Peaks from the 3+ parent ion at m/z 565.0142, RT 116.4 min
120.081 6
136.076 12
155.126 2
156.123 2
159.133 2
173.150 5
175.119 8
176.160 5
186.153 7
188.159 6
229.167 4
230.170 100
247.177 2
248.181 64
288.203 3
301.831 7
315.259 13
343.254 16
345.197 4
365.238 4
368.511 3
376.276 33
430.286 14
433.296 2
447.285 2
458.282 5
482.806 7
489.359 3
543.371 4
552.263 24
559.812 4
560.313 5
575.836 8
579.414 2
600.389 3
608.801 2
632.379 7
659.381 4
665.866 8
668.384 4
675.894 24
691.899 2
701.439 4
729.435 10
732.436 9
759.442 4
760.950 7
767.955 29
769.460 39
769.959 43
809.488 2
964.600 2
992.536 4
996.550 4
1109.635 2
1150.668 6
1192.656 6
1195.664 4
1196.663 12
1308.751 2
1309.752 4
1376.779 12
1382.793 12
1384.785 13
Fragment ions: {"intact tag": 230.17, "y1": 376.28, "y8^2": 675.89, "b1": 343.25, "b2": 430.29, "a1": 315.26, "b5": 729.44, "y6^2": 575.84, "y4^2": 482.81, "y7^2": 632.38, "y6": 1150.67, "b3": 543.37, "a5": 701.44, "b8^2": 659.38, "b4": 600.39, "y3^2": 447.29, "y4": 964.60}
Suggested sequence: [TMT6plex]-ISLGEAC[Carbamidomethyl]K[TMT6plex]K[TMT6plex] (almost certain)
PTMs: a TMT 6/10/11-plex tag on the N-terminus, carbamidomethylation on C7, a TMT 6/10/11-plex tag on K8 and a TMT 6/10/11-plex tag on K9 | Chemical formula: C66[13C]12H136N15[15N]3O20S | Intensity explained: 38% | Backbone bonds with an ion: 7 of 8 | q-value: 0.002 | Source protein: Complement C3 (C3, P01024) | Specificity: one end was not made by the enzyme | Residues the ladder does not order: C7-K8

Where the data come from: The biological source of the sample is Homo sapiens. Conditions of this sample: material: lung tissue; clinical group: never-smoker lung adenocarcinoma without EGFR or ALK alteration; extract: tryptic peptides, high-pH reversed-phase fraction, global proteome; fraction: 20. Digestion: trypsin. Fragmentation by HCD; spectra measured on Q Exactive.